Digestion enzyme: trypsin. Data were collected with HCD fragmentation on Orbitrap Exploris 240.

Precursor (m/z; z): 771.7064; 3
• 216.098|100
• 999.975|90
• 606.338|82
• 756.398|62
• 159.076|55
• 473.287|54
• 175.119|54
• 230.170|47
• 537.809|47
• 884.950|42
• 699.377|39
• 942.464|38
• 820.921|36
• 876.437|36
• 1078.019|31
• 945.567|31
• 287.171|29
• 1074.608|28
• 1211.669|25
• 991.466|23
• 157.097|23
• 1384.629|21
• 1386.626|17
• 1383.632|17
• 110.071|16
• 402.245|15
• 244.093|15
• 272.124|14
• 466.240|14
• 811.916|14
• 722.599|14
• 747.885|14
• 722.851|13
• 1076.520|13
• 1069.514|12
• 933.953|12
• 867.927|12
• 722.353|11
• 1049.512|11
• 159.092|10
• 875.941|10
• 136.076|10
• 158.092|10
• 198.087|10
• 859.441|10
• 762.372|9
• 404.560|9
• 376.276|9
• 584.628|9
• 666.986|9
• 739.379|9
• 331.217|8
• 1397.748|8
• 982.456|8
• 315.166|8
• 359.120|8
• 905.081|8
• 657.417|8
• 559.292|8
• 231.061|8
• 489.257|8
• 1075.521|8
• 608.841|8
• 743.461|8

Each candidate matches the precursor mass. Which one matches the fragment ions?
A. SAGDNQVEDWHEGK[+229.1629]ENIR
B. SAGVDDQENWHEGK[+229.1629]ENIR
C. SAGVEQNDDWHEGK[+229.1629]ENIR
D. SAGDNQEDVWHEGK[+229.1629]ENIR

Option B.

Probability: 0.99
Peak labels: 175.119: y1, 402.245: y3, 945.567: y6, 473.287: y6++, 1074.608: y7, 537.809: y7++, 1211.669: y8, 606.338: y8++, 1397.748: y9, 699.377: y9++, 756.398: y10++, 820.921: y11++, 884.950: y12++, 942.464: y13++, 999.975: y14++, 1049.512: y15++, 1078.019: y16++, 159.076: b2, 216.098: b3, 315.166: b4, 158.092: y1-NH3, 747.885: y10-NH3++, 811.916: y11-H2O++, 875.941: y12-H2O++, 876.437: y12-NH3++, 933.953: y13-NH3++, 991.466: y14-NH3++, 1069.514: y16-NH3++, 198.087: b3-H2O, 287.171: a4, 157.097: internal GV, 231.061: internal DD, 244.093: internal DQ, 272.124: internal GVD, 359.120: internal DDQ, 110.071: imm H, 159.092: imm W, 230.170: intact tag